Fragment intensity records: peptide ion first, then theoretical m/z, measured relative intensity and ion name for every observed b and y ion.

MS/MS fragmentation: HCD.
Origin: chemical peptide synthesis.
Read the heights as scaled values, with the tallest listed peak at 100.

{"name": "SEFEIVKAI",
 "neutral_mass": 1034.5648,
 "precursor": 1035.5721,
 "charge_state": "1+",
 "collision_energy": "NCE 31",
 "mz": [217.082, 331.234, 364.150, 430.302, 493.193, 543.386, 606.277, 705.345, 833.440, 904.477],
 "ab": [19, 31, 36, 12, 100, 4, 42, 12, 3, 30],
 "ann": ["b_2+", "y_3+", "b_3+", "y_4+", "b_4+", "y_5+", "b_5+", "b_6+", "b_7+", "b_8+"]}

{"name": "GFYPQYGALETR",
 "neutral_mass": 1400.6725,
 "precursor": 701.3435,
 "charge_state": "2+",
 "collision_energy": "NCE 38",
 "mz": [175.119, 205.097, 276.167, 368.160, 405.209, 405.211, 517.767, 518.293, 589.330, 646.352, 809.415, 937.474, 1034.526, 1197.590],
 "ab": [23, 12, 52, 3, 12, 12, 8, 13, 9, 62, 100, 37, 98, 4],
 "ann": ["y_1+", "b_2+", "y_2+", "b_3+", "y_3+", "y_7++", "y_9++", "y_4+", "y_5+", "y_6+", "y_7+", "y_8+", "y_9+", "y_10+"]}

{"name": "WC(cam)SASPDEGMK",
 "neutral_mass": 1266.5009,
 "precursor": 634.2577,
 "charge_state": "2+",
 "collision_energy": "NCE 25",
 "mz": [147.113, 278.153, 335.175, 347.117, 434.149, 464.217, 505.186, 541.218, 592.218, 676.297, 763.329, 834.366, 921.398, 1081.429, 1121.403],
 "ab": [5, 1, 4, 41, 6, 8, 2, 8, 1, 28, 23, 20, 100, 21, 1],
 "ann": ["y_1+", "y_2+", "y_3+", "b_2+", "b_3+", "y_4+", "b_4+", "y_10++", "b_5+", "y_6+", "y_7+", "y_8+", "y_9+", "y_10+", "b_10+"]}